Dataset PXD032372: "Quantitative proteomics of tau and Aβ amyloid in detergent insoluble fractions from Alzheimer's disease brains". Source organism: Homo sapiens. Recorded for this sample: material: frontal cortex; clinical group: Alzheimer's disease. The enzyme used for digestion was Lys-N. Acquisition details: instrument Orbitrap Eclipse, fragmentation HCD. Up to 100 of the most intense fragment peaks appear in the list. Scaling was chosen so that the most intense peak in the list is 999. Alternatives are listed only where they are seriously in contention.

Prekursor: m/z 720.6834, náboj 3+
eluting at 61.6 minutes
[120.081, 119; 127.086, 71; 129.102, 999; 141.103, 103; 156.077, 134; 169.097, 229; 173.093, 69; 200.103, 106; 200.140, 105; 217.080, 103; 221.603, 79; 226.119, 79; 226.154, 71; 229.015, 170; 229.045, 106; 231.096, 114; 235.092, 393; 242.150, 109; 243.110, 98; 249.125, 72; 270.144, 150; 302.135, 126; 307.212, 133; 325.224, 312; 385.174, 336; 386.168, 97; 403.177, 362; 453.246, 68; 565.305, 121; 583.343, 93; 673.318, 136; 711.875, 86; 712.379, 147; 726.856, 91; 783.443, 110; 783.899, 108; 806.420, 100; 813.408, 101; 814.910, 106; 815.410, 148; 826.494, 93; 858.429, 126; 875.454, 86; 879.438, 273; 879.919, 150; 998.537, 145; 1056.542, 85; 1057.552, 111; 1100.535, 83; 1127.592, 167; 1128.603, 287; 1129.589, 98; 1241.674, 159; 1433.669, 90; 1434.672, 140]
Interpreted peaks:
235.092: y2 +TD
403.177: y4 +PA
226.154: b2 +KP
325.224: b3 +V
814.910: b15 2+
879.438: b16 2+ +E
217.080: y2-H2O
385.174: y4-H2O
307.212: b3-H2O
270.144: internal PAT
673.318: internal PGFEEL
120.081: immonium F
815.410: b15 2+ isotope
Rank 1: KPVPGFEELKDETSAEPATD (confidence 0.90)
PTMs: none
Theoretical neutral mass: 2159.0270 Da
Error: +0.6 ppm
Bond coverage: 5 of 19
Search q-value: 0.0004
Organism: Homo sapiens
Residues the ladder does not order: K1-P2, P4-A15, P17-A18, T19-D20